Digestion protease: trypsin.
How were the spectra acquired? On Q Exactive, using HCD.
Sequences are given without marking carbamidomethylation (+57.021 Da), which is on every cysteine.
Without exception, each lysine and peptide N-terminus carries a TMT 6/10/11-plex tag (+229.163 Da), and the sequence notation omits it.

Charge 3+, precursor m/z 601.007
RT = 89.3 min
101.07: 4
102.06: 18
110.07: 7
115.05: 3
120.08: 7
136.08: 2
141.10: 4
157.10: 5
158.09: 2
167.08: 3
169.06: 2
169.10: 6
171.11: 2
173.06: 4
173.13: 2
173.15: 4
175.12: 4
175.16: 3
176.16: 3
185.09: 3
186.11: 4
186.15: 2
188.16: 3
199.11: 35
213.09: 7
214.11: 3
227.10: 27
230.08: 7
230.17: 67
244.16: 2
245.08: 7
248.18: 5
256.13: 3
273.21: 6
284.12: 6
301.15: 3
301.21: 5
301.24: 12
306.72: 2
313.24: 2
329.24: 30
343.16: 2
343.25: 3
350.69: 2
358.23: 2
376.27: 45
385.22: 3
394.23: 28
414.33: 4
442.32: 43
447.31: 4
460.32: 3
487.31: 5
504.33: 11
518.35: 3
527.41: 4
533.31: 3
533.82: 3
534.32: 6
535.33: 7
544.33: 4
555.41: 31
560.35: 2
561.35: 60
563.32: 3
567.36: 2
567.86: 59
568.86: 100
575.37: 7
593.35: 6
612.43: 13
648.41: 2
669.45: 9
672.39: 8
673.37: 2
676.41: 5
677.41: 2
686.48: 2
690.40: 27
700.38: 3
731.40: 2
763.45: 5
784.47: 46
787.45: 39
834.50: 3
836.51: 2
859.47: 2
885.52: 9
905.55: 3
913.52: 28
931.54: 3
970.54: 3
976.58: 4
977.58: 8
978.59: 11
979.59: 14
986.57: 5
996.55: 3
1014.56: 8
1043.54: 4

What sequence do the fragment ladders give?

The precursor has m/z 601.007 and charge 3+, which gives a neutral mass of 1799.999 Da.

y series, reading in from the C-terminus, initial value water plus a proton (19.018):
y1 376.27: +357.25 = K(+229.16)
y2 504.33: +128.06 = Q
y3 561.35: +57.02 = G
y4 690.40: +129.05 = E
y5 787.45: +97.05 = P
Remainder from the last y ion to MH+: 1013.56 = an unresolved gap

b ions: N-terminus first, starting mass one proton (1.007):
b1 329.24: +328.23 = V with the terminal +229.16
b2 442.32: +113.08 = L/I
b3 555.41: +113.09 = L/I
b4 612.43: +57.02 = G
b5 669.45: +57.02 = G
b6 784.47: +115.02 = D
b7 913.52: +129.05 = E
b8 1014.56: +101.04 = T

Calculated mass 1800.003 Da; matched peptide VLIGGDETPEGQK. These steps cannot tell L from I.

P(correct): 0.99
Fragment ions:
m/z 230.17: cleaved tag
m/z 561.35: y3
m/z 784.47: b6
m/z 376.27: y1
m/z 442.32: b2
m/z 787.45: y5
m/z 199.11: internal TP
m/z 555.41: b3
m/z 329.24: b1
m/z 913.52: b7
m/z 394.23: y5^2
m/z 227.10: internal PE
m/z 690.40: y4
m/z 102.06: Imm-E
m/z 612.43: b4
m/z 301.24: a1
m/z 504.33: y2
m/z 669.45: b5
m/z 885.52: a7
m/z 1014.56: b8
m/z 672.39: y4-H2O
m/z 230.08: internal GGD
m/z 245.08: internal DE
m/z 284.12: internal PEG
m/z 986.57: a8
m/z 487.31: y2-NH3
m/z 414.33: a2
m/z 544.33: y3-NH3
m/z 101.07: Imm-Q
m/z 527.41: a3
m/z 173.06: internal GD
m/z 385.22: y5-H2O^2
m/z 996.55: b8-H2O
m/z 115.05: internal GG
m/z 244.16: y2-NH3^2
m/z 171.11: internal IG
m/z 343.16: internal IGGD
m/z 673.37: y4-NH3